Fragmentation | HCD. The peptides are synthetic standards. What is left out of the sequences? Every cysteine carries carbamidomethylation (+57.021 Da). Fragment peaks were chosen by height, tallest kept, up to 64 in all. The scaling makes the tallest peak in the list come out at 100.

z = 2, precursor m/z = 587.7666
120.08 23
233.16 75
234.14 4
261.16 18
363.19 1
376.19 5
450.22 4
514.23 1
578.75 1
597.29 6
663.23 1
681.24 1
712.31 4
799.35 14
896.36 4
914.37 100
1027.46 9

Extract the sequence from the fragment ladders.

At charge 2+, a precursor m/z of 587.7666 gives a neutral mass of 1173.519 Da.

y ladder, starting at 19.018 for water plus a proton, read from the C-terminus:
y2 234.14: +215.12 = perhaps K + S (order unknown)
y3 363.19: +129.05 = E
y4 450.22: +87.03 = S
y5 597.29: +147.07 = F
y6 712.31: +115.02 = D
y7 799.35: +87.04 = S
y8 914.37: +115.02 = D
y9 1027.46: +113.09 = L/I
What is left from the last y ion to MH+: 147.07 = F

Starting from a proton (1.007), the b series reads from the N-terminus:
b2 261.16: +260.15 = perhaps F + L/I (order unknown)
b3 376.19: +115.03 = D

Combined: FLDSDFSE[gap 215.12]. These steps give only the mass of each gap. Read L as L or I.

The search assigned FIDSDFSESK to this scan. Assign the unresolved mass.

SK weighs 215.127, for the gap of 215.12.
Total: 1173.519 Da calculated, 1173.519 Da from the precursor.

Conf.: confident, 99%
Explained peaks:
* 234.14 = y2
* 363.19 = y3
* 450.22 = y4
* 597.29 = y5
* 712.31 = y6
* 799.35 = y7
* 914.37 = y8
* 1027.46 = y9
* 514.23 = y9^2
* 261.16 = b2
* 376.19 = b3
* 896.36 = y8-18
* 233.16 = a2
* 120.08 = imm. F